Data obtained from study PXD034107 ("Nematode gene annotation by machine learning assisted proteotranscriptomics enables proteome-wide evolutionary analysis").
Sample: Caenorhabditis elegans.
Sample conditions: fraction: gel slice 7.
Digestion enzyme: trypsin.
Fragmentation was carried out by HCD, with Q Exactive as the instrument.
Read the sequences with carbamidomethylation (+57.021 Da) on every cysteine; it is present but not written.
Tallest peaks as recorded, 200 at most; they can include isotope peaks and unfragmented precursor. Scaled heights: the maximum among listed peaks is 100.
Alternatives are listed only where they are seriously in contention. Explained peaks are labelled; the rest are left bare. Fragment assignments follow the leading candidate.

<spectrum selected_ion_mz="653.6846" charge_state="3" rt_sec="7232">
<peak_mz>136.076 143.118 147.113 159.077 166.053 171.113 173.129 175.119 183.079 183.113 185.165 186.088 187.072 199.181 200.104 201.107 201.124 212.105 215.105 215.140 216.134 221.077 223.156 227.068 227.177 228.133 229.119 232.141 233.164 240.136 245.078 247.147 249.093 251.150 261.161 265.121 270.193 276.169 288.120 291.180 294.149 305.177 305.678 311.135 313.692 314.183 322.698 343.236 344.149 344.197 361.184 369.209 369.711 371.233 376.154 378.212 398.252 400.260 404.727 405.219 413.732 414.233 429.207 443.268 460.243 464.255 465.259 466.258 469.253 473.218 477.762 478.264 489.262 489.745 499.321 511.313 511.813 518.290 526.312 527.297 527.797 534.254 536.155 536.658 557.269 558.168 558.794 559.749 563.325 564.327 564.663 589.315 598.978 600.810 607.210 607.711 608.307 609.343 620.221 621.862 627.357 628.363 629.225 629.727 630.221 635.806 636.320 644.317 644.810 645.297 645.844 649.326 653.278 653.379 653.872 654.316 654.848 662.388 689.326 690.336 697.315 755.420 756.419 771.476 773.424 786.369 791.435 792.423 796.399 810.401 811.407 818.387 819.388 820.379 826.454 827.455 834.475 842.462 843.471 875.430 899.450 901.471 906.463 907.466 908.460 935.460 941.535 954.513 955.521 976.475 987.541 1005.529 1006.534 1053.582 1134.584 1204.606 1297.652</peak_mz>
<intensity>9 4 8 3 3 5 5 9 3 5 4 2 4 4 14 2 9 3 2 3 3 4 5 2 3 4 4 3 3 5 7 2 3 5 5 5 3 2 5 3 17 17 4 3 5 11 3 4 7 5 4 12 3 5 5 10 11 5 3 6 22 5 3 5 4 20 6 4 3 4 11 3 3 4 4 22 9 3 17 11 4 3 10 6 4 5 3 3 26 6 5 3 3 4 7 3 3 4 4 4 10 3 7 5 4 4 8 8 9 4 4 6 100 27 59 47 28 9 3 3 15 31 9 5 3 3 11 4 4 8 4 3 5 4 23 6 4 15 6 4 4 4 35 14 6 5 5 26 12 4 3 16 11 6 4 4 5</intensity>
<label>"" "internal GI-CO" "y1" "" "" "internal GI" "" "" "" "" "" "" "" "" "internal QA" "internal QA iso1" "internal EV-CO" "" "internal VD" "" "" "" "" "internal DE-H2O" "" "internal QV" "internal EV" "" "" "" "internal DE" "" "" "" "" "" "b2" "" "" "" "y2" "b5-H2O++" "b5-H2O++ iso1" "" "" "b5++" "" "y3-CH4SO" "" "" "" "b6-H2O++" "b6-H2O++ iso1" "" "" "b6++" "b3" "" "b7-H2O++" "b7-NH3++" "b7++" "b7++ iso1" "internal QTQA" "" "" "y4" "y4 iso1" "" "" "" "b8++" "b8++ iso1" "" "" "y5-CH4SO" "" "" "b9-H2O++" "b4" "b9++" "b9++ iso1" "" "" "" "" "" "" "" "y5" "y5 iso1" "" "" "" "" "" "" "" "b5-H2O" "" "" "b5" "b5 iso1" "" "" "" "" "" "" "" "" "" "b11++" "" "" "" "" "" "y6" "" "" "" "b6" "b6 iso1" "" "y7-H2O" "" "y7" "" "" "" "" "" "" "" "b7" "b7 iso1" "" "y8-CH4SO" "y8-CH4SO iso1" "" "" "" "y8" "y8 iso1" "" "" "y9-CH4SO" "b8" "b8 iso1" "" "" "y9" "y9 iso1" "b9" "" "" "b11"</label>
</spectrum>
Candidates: {"RLQQTQAQVDEVVGIM[Oxidation]K": "99%"}
Precursor mass error: +3.3 ppm; Share of listed intensity explained: 45%; Bond coverage: 14 of 16; Protein match: Synaptobrevin-1 (snb-1, O02495); Species: Caenorhabditis elegans; Order taken from the database: R1-L2, G14-I15